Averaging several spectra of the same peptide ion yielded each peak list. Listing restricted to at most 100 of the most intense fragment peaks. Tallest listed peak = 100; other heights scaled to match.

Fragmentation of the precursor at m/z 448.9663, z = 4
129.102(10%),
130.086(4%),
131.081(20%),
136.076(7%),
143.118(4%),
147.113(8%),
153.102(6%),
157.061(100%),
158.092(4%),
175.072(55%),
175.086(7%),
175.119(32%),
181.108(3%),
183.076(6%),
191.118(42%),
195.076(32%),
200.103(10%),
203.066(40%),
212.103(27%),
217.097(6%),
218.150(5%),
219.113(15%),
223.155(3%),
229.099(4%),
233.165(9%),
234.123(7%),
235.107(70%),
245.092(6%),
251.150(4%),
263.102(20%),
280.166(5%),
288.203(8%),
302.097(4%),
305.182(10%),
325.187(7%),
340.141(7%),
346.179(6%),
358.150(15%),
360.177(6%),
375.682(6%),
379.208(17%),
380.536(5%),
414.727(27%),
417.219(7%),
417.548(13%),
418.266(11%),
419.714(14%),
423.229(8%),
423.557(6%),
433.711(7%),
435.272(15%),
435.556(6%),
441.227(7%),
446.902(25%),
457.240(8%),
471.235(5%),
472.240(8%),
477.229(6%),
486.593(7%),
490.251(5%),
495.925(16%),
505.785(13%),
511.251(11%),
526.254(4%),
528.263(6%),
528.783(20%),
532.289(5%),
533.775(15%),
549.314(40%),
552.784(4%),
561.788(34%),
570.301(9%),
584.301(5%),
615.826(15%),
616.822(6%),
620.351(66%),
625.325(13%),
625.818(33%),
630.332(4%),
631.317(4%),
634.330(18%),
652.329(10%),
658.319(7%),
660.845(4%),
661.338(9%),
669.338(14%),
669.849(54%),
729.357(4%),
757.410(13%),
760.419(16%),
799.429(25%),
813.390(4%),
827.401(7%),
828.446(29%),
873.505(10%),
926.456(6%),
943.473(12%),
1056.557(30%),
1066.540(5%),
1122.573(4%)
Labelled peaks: y1 = 175.119, y2 = 288.203, y3 = 435.272, y4 = 549.314, y5 = 620.351, y6 = 757.410, y6++ = 379.208, y7 = 828.446, y7++ = 414.727, y8 = 943.473, y8++ = 472.240, y9 = 1056.557, y9++ = 528.783, b2 = 203.066, y1-NH3 = 158.092, y4-NH3 = 532.289, a2 = 175.072
Top candidate: SDFAQM[+57.0215]LDAHANFLR (confidence 90%); [+57.0215]-SDFAQMLDAHANFLR (confidence 5%)
Positional isomers that this scan does not fully resolve.
Share of listed intensity explained: 29%
Bond coverage: 10 of 14
Species: Escherichia coli
Stretches of unproven order: S1-D2, F3-M6

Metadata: The sample material stems from Escherichia coli. Fragmentation was done with HCD.